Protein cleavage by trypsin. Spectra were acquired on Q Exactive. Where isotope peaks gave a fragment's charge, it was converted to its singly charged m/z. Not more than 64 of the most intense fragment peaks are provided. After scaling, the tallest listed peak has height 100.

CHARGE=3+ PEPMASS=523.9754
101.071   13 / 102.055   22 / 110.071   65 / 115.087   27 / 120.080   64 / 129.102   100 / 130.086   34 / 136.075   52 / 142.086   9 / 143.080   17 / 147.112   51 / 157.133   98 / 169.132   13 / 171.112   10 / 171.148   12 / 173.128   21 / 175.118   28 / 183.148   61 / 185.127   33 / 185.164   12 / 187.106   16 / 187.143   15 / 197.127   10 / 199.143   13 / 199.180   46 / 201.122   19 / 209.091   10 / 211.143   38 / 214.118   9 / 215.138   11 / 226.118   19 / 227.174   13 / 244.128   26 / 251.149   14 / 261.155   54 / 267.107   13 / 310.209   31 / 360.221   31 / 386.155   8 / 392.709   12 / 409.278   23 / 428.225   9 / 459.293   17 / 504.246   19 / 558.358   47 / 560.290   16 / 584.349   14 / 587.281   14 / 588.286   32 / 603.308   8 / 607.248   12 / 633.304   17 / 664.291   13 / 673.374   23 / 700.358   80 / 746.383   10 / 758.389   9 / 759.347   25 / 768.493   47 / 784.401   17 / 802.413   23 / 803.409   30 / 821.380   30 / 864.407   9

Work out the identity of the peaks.
  102.055 immonium E
  110.071 immonium H
  129.102 y1-H2O
  130.086 y1-NH3
  147.112 y1
  157.133 a2
  185.127 b2
  226.118 b4++
  244.128 y2-NH3
  261.155 y2
  310.209 internal PIV
  360.221 y3
  392.709 b7-H2O++
  409.278 internal PIVV
  459.293 y4
  558.358 y5
  560.290 a5
  588.286 b5
  768.493 y7
  784.401 b7-H2O
  802.413 b7

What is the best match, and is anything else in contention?
ALEHHLTPIVVVNK, probability 0.99

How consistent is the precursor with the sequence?
Since the calculated m/z is 523.9752, the error works out to +0.3 ppm.